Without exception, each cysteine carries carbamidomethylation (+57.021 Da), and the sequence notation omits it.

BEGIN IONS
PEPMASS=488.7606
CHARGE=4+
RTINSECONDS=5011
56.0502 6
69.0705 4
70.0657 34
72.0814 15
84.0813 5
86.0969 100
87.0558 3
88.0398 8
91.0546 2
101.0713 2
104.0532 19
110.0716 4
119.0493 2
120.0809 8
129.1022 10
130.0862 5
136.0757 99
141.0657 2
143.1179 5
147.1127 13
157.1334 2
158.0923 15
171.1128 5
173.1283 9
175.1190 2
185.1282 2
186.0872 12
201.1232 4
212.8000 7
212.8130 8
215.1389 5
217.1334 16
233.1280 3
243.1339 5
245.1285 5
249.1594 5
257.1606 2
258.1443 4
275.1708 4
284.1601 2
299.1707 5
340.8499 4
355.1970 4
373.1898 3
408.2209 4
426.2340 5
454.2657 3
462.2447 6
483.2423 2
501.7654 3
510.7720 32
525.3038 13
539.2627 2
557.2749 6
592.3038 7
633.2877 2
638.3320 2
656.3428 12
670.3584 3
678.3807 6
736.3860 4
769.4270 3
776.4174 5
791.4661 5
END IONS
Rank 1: VPSVAAMIYPFGGHHIQK
Assignment confidence: 99%
Formula: C91H138N24O22S | Precursor mass error: -0.3 ppm | Share of listed intensity explained: 77% | Bond coverage: 10 of 17 | Species: Cryptococcus neoformans | Measured neutral mass: 1951.013 Da
Assigned peaks: 86.0969 = imm L/I, 136.0757 = imm Y, 70.0657 = imm P, 510.7720 = y9²⁺, 104.0532 = imm M, 217.1334 = internal PF-CO, 72.0814 = imm V, 147.1127 = y1, 525.3038 = b6, 656.3428 = b7, 129.1022 = y1-H2O, 120.0809 = imm F, 592.3038 = y10²⁺, 557.2749 = internal PSVAAM, 462.2447 = y8²⁺, 143.1179 = internal VA-CO, 245.1285 = internal PF, 426.2340 = internal PSVAA, 776.4174 = y7, 171.1128 = internal VA, 130.0862 = y1-NH3, 84.0813 = imm K-NH3, 258.1443 = y2-NH3, 355.1970 = internal PSVA, 275.1708 = y2, 340.8499 = y9³⁺, 110.0716 = imm H, 769.4270 = b8, 454.2657 = b5, 373.1898 = internal VAAM, 633.2877 = internal PFGGHH, 638.3320 = b7-H2O, 101.0713 = imm Q, 257.1606 = y2-H2O, 284.1601 = b3

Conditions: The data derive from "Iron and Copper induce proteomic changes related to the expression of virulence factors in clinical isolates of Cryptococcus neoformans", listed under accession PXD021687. The sample under study is from Cryptococcus neoformans VNI. Sample details: strain: clinical isolate 2807 (VNI); material: cytoplasmic protein extract of yeast cells; medium: minimal medium. The peptides result from digestion with trypsin. The instrument was Q Exactive HF.